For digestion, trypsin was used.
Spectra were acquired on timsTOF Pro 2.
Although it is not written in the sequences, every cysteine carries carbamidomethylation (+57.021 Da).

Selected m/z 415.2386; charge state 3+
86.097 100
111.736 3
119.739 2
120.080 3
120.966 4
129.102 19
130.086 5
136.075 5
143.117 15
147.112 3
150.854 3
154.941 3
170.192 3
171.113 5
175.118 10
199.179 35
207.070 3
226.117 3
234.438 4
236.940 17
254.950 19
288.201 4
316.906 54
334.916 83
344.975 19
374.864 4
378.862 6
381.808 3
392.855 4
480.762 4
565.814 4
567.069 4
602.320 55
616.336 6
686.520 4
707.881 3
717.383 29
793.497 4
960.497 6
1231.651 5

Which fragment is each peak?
[(175.118, "y_1"), (616.336, "y_5"), (717.383, "y_6"), (960.497, "y_8"), (480.762, "y_8(2+)"), (565.814, "y_10(2+)"), (171.113, "b_2"), (143.117, "a_2"), (86.097, "Imm-L/I")]

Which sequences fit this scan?
LGLDKTEQIAR
Assignment confidence: very high

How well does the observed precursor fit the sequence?
The m/z calculates to 415.2383, so the error is +0.6 ppm.